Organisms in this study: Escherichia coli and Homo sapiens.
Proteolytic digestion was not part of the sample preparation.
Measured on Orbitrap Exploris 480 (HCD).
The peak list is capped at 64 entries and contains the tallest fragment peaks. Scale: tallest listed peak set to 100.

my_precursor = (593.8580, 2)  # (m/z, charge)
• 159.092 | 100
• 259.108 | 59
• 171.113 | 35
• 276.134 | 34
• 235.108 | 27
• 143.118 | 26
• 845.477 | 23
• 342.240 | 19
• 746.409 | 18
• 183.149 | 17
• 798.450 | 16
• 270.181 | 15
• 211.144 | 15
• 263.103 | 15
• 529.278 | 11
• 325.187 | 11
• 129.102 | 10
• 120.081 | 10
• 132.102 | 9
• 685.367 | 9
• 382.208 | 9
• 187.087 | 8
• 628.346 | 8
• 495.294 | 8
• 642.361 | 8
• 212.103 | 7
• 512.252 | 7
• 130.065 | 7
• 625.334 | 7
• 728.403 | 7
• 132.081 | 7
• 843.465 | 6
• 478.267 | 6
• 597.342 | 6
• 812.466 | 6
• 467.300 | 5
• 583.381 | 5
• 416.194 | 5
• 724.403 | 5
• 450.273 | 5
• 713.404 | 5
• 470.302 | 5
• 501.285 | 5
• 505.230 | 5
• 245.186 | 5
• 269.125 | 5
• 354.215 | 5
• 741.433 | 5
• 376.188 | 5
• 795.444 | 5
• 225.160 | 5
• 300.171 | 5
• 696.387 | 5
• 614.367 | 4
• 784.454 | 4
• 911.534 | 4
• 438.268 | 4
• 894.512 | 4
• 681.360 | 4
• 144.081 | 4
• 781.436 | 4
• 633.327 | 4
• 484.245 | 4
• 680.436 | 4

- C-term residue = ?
  That is leucine or isoleucine (L/I).

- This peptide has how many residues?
  A total of 10 residues.

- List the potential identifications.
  {"DFIEKLVPLL": "99%"}

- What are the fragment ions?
  120.08 F immonium; 132.10 y1; 235.11 a2; 245.19 y2; 263.10 b2; 342.24 y3; 376.19 b3; 505.23 b4; 633.33 b5; 728.40 b6-H2O; 746.41 b6; 845.48 b7